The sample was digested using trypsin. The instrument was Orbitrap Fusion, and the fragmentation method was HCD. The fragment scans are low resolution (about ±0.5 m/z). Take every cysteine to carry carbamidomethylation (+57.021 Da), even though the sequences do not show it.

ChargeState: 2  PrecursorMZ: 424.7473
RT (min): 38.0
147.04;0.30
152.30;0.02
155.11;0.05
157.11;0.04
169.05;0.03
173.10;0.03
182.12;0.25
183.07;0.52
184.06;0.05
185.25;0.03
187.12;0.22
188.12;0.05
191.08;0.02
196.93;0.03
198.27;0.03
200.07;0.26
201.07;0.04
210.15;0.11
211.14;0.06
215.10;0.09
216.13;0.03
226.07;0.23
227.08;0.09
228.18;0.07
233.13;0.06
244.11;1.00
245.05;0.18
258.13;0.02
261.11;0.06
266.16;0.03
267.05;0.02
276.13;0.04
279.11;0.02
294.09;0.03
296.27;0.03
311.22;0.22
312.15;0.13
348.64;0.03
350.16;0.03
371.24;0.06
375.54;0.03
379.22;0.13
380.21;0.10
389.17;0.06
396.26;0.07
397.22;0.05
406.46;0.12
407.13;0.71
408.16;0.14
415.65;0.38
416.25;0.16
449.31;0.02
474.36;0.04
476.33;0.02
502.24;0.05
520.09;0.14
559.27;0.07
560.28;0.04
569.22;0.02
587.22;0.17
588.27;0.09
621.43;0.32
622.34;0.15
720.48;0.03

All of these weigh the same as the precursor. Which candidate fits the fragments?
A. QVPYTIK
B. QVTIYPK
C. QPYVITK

Candidate B. Matched b and y ions stand at 5 for A, 9 for B and 5 for C.

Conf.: 99%
Fragment assignments:
| m/z | ion |
|---|---|
| 147.04 | y1 |
| 200.07 | a2 |
| 210.15 | b2-H2O |
| 226.07 | y2-H2O |
| 244.11 | y2 |
| 311.22 | y5²⁺ or b3-H2O |
| 389.17 | y3-H2O |
| 407.13 | y3 |
| 408.16 | y3+i |
| 415.65 | precursor-H2O²⁺ |
| 502.24 | y4-H2O |
| 587.22 | b5-H2O |
| 621.43 | y5 |
| 622.34 | y5+i |